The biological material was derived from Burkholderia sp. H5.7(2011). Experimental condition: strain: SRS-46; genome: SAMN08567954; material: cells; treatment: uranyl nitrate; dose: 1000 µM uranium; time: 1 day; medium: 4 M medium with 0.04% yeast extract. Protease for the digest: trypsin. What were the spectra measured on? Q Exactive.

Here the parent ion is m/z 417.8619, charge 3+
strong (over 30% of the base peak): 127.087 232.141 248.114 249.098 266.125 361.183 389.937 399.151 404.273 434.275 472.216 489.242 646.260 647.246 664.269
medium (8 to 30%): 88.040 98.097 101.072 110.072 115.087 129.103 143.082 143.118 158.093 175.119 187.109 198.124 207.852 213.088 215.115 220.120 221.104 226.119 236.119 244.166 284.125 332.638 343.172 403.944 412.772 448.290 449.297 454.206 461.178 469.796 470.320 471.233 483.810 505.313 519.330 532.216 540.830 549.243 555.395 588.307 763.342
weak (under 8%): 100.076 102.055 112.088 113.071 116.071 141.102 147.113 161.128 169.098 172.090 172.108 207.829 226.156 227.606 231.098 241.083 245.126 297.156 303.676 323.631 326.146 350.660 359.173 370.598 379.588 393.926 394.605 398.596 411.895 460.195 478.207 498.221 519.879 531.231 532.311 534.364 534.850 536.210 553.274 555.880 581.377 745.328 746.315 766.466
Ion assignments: [(489.242, "y4"), (361.183, "y3"), (472.216, "y4-NH3"), (647.246, "b6-NH3"), (232.141, "y2"), (249.098, "b2-NH3"), (399.151, "int(PDAD)"), (248.114, "b2-H2O"), (646.260, "b6-H2O"), (664.269, "b6"), (266.125, "b2"), (175.119, "y1"), (101.072, "a1"), (236.119, "y4-H2O++"), (471.233, "y4-H2O"), (158.093, "y1-NH3"), (532.216, "b5-NH3"), (461.178, "b4-NH3"), (343.172, "y3-H2O"), (588.307, "y5"), (549.243, "b5"), (110.072, "immonium H"), (213.088, "int(PD)"), (88.040, "immonium D"), (215.115, "y2-NH3"), (332.638, "b6++"), (763.342, "b7"), (284.125, "int(PDA)"), (746.315, "b7-NH3"), (172.090, "y3-H2O++"), (460.195, "b4-H2O"), (102.055, "immonium E"), (531.231, "b5-H2O"), (112.088, "immonium R-NH3"), (498.221, "int(PDADV)"), (745.328, "b7-H2O"), (245.126, "y4++"), (478.207, "b4"), (323.631, "b6-H2O++")]
Match: QHPDADVQEGR
Probability correct: 0.99
Alternatives: none
Formula: C50H78N18O20; Backbone bonds with an ion: 8 of 10; Measured neutral mass: 1250.564 Da; Order not fixed by the main ion series: Q1-H2, P3-D4